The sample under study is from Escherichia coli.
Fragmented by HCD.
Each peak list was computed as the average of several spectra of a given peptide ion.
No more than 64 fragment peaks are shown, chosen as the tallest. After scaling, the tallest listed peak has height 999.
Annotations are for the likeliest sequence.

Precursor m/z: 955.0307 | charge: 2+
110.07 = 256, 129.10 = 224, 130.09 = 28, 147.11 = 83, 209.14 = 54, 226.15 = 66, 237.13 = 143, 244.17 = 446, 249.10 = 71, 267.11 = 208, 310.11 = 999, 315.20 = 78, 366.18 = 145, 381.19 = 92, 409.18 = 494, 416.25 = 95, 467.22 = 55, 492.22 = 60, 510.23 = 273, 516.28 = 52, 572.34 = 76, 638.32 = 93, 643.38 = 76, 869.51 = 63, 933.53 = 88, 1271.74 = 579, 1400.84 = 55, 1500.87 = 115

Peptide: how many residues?
The peptide is 18 residues long.

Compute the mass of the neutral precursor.
The expression (m/z − 1.00728) × 2 evaluates to 1908.047 Da.

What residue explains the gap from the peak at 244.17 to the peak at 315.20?
Taking the difference yields 71.03, in agreement with alanine (A), residue mass 71.04.

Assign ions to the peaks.
147.11 y1 +K
244.17 y2 +P
315.20 y3 +A
416.25 y4 +T
572.34 y6 +GV
643.38 y7 +A
1271.74 y13
1500.87 y15 +TK
310.11 b2 +(carb)-EH
409.18 b3 +V
510.23 b4 +T
638.32 b5 +K
129.10 y1-H2O
130.09 y1-NH3
226.15 y2-H2O
492.22 b4-H2O
381.19 a3
209.14 int(HV-CO)
237.13 int(HV)
516.28 int(PVVGY)
110.07 imm. H

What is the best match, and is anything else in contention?
(carb)-EHVTKPVVGYIAGVTAPK (99%)

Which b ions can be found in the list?
b2, b3, b4 and b5.

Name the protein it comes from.
Succinate--CoA ligase [ADP-forming] subunit alpha (sucD, P0AGE9), residues 224 to 241.

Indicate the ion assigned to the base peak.
Identity of m/z 310.11: b2 - the first 2 residues (EH), charge 1+.

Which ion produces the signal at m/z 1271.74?
Ion y13 is the peak at m/z 1271.74: the last 13 residues (PVVGYIAGVTAPK), charge 1+.